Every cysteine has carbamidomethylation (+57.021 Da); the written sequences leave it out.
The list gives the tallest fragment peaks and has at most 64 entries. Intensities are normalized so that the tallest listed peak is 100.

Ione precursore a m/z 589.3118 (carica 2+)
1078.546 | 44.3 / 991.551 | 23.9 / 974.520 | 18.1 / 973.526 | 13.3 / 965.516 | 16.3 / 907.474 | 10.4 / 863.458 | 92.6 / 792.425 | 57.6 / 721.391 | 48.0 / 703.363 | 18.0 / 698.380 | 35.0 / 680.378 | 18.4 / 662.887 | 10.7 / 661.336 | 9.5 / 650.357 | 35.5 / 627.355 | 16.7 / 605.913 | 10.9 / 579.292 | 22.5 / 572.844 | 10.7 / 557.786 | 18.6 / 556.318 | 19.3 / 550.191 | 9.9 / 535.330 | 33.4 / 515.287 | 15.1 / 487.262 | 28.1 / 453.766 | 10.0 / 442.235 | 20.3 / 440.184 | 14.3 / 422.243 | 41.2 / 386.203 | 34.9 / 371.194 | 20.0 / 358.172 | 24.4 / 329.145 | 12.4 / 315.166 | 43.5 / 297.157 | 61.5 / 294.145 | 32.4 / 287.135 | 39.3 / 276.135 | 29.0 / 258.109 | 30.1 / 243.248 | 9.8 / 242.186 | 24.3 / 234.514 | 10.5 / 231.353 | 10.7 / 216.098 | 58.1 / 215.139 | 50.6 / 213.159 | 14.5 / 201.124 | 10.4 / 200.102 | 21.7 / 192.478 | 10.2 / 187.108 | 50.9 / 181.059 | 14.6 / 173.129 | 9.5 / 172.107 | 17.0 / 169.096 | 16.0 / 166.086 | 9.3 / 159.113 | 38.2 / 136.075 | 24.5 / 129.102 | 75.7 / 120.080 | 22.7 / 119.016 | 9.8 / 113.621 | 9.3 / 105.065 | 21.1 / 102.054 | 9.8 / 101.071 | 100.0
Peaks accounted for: 166.086 (y1), 294.145 (y2), 422.243 (y3), 535.330 (y4), 650.357 (y5), 721.391 (y6), 792.425 (y7), 863.458 (y8), 1078.546 (y10), 187.108 (b2), 315.166 (b3), 386.203 (b4), 276.135 (y2-H2O), 703.363 (y6-H2O), 973.526 (y9-H2O), 487.262 (y9-H2O++), 169.096 (b2-H2O), 297.157 (b3-H2O), 159.113 (a2), 172.107 (int. QA-CO), 200.102 (int. QA), 216.098 (int. SQ), 242.186 (int. LK), 258.109 (int. AAD), 287.135 (int. SQA), 329.145 (int. AAAD), 358.172 (int. SQAA), 371.194 (int. AADL), 101.071 (immonium Q), 120.080 (immonium F)
Suggested sequence: VSQAAADLKQF
Match probability: 0.99
Theoretical neutral mass: 1176.6139 Da
Error: -4.1 ppm
Intensity explained: 65%
Bonds covered: 10 of 10
Neutral mass: 1176.609 Da
Stretches of unproven order: none

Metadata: The sample was taken from Homo sapiens. Fragmented by HCD.